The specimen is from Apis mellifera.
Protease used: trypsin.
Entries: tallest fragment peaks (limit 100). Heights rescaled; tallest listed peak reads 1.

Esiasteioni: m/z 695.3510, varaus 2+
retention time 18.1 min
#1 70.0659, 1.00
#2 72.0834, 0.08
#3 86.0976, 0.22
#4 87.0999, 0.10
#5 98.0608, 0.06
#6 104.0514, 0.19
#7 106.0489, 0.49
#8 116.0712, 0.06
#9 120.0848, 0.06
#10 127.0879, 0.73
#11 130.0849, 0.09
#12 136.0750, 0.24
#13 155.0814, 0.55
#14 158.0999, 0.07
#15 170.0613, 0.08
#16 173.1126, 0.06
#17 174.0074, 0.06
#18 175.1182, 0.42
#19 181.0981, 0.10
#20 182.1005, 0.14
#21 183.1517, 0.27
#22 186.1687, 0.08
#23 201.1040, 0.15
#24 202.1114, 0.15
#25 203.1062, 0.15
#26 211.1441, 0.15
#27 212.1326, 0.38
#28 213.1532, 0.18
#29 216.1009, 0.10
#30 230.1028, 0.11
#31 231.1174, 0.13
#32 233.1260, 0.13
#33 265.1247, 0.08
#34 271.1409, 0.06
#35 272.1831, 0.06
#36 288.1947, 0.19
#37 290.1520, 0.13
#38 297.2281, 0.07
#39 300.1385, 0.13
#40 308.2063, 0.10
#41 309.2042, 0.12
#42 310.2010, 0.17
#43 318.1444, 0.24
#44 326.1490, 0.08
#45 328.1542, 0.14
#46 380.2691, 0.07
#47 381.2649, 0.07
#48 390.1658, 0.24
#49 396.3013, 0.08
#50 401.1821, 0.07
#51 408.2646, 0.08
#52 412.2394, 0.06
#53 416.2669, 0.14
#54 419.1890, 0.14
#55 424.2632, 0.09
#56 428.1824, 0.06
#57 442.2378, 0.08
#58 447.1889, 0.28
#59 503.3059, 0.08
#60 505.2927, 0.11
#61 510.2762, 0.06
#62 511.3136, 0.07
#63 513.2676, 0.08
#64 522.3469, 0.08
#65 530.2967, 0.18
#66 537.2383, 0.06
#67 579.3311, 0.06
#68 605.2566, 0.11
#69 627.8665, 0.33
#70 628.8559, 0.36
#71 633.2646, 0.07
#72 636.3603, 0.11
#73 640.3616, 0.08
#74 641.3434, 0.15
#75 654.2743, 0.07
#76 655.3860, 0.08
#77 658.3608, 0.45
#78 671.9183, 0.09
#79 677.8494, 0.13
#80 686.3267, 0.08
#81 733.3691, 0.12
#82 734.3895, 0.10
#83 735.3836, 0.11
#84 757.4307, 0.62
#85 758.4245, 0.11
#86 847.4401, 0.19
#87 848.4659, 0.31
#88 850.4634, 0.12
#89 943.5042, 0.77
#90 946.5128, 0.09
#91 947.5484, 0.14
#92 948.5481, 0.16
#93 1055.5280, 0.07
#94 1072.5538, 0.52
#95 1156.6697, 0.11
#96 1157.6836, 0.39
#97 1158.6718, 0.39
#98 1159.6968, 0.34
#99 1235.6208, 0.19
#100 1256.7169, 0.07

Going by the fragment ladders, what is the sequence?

In neutral form, the 2+ precursor at m/z 695.3510 has a mass of 1388.687 Da.

y ladder, starting at 19.018 for water plus a proton, read from the C-terminus:
y1 175.1182: +156.1004 = R
y3 416.2669: +241.1487 = a gap, perhaps L/I + Q
y4 530.2967: +114.0298 = N
y5 658.3608: +128.0641 = Q
y6 757.4307: +99.0699 = V
y7 943.5042: +186.0735 = W
y8 1072.5538: +129.0496 = E
y9 1235.6208: +163.0670 = Y
From the final y ion to the whole peptide (MH+): 154.07 = a gap, perhaps G + P

The b series is read from the N-terminus and starts from a proton (1.007):
b2 155.0814: +154.0741 = a gap, perhaps G + P
b3 318.1444: +163.0630 = Y
b4 447.1889: +129.0445 = E
b5 633.2646: +186.0757 = W

Putting the steps together: <gap 154.0741>YEWVQN<gap 241.1487>R. This is not a full sequence.

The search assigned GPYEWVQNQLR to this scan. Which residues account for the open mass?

154.0741 = GP (calculated 154.074)
241.1487 = QL (calculated 241.143)
The whole peptide comes to 1388.684 Da, against 1388.687 measured.

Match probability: 0.99
Fragment matches:
- y(1) +R, 175.1182
- y(3) +QL, 416.2669
- y(4) +N, 530.2967
- y(5) +Q, 658.3608
- y(6) +V, 757.4307
- y(7) +W, 943.5042
- y(8) +E, 1072.5538
- y(9) +Y, 1235.6208
- b(2) +GP, 155.0814
- b(3) +Y, 318.1444
- b(4) +E, 447.1889
- b(5) +W, 633.2646
- y(4)-17, 513.2676
- y(5)-17, 641.3434
- y(8)-17, 1055.5280
- b(3)-18, 300.1385
- a(2), 127.0879
- a(3), 290.1520
- a(4), 419.1890
- int PYE, 390.1658
- immonium P, 70.0659
- immonium V, 72.0834
- immonium L/I, 86.0976
- immonium Y, 136.0750
- y(6) isotope, 758.4245